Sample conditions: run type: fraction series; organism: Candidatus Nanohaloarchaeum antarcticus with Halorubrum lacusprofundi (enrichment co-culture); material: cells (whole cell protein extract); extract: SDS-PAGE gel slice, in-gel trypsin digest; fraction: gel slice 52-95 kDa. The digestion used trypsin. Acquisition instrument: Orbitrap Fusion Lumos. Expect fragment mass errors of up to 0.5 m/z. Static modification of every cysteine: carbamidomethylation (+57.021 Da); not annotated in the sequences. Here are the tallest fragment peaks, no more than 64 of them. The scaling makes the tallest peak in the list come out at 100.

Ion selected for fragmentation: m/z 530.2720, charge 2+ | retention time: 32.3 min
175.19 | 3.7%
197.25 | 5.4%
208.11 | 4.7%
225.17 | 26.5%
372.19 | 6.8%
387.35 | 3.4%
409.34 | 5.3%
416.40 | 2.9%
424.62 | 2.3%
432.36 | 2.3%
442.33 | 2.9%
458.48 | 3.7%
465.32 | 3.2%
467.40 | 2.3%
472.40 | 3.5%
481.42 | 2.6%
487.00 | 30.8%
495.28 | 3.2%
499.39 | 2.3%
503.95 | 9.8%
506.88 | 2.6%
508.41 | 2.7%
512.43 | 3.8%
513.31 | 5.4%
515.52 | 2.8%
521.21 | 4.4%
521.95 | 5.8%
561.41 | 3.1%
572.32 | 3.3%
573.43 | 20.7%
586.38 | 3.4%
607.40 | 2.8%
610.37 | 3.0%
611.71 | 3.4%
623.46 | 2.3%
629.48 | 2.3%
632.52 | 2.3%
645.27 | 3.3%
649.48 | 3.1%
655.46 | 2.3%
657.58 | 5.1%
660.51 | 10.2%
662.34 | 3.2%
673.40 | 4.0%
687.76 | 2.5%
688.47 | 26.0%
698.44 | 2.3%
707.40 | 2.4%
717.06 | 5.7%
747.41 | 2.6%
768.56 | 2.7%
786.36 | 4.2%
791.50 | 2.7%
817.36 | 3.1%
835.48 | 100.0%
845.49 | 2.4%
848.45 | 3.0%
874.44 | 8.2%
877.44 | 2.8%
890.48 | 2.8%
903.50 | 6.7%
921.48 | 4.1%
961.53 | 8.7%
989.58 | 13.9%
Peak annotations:
- y1 +R, 175.19
- y3 +LV, 387.35
- y4 +W, 573.43
- y5 +D, 688.47
- y6 +F, 835.48
- y7++ +H, 487.00
- b2 +SH, 225.17
- b3 +F, 372.19
- b5 +DW, 673.40
- b6 +L, 786.36
- a2, 197.25
Top hit: SHFDWLVR (confidence 0.99)
Mods: none
Formula: C50H70N14O12
Monoisotopic mass: 1058.5298 Da
Precursor mass error: -0.3 ppm
Bond coverage: 7 of 7
Precursor neutral mass: 1058.529 Da